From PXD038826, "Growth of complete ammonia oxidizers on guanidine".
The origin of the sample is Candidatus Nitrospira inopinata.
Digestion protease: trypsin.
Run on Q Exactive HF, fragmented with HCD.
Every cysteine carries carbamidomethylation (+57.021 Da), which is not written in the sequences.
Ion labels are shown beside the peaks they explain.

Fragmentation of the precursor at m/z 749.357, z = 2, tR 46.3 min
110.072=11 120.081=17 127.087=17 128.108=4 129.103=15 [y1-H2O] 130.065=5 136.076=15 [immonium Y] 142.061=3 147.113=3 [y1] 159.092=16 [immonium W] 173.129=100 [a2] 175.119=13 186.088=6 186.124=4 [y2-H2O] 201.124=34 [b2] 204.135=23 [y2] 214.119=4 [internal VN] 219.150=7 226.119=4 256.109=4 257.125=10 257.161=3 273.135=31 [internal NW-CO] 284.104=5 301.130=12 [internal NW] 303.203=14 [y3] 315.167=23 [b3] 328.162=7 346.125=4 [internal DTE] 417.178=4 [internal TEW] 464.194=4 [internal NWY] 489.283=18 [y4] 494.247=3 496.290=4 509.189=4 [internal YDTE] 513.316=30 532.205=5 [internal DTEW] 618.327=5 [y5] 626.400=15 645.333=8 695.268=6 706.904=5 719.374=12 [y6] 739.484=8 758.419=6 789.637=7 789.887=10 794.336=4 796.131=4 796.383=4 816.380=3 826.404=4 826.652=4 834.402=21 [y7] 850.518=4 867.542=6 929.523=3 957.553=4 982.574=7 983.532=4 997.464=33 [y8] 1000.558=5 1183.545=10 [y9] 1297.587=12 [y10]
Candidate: TVNWYDTEWVGK (confidence 99%)
PTMs: none | Chemical formula: C70H96N16O21 | Protein's organism: Candidatus Nitrospira